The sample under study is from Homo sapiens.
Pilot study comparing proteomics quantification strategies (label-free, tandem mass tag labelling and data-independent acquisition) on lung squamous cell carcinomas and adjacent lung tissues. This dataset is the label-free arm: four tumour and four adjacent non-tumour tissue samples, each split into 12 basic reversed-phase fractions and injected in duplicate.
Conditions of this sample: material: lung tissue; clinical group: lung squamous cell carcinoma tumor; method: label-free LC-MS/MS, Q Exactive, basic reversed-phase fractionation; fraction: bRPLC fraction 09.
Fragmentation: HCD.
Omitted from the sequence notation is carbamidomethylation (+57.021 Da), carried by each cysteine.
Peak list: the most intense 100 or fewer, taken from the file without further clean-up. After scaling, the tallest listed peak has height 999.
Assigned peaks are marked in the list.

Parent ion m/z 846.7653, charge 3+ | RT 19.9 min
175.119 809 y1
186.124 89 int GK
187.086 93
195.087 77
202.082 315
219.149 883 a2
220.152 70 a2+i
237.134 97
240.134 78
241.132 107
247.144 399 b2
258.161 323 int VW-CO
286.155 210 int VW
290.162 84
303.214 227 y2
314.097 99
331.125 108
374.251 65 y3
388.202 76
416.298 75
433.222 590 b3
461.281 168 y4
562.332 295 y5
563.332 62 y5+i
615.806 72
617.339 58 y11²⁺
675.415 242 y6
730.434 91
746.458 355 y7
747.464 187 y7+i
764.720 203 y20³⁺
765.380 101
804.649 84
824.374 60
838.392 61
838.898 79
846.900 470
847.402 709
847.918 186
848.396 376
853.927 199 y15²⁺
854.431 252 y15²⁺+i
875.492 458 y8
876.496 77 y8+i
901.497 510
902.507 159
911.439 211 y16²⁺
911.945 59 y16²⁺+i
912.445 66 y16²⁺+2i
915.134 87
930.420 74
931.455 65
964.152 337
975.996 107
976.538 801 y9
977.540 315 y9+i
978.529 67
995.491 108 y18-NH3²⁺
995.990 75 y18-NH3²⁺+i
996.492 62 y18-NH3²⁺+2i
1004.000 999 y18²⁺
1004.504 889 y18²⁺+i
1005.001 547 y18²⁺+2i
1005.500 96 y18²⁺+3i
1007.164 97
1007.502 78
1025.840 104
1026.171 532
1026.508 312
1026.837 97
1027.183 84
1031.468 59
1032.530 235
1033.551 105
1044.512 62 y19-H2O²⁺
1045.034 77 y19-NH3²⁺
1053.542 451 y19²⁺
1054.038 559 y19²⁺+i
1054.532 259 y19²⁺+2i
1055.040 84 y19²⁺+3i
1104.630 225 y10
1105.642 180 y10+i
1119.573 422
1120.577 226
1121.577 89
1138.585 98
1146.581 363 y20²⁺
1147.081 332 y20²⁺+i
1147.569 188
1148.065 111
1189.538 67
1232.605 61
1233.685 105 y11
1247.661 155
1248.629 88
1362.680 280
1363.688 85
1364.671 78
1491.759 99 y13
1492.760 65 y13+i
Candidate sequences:
- FVWVGKDSQEEEKTEALTSAKR, 0.99
Modifications: none; Mass error: -0.8 ppm; Share of listed intensity explained: 61%; Backbone bonds with an ion: 17 of 21; Protein: Gelsolin (GSN, P06396); Position in protein: 708-729; Species: Homo sapiens; Observed mass: 2537.274 Da
Apparently also in the isolation window: SNEDQSMGNWQIKR (2+, m/z 846.89): b2 (202.082), b3 (331.125), y3 (416.298), y5 (730.434), y7 (901.497), y9 (1119.573)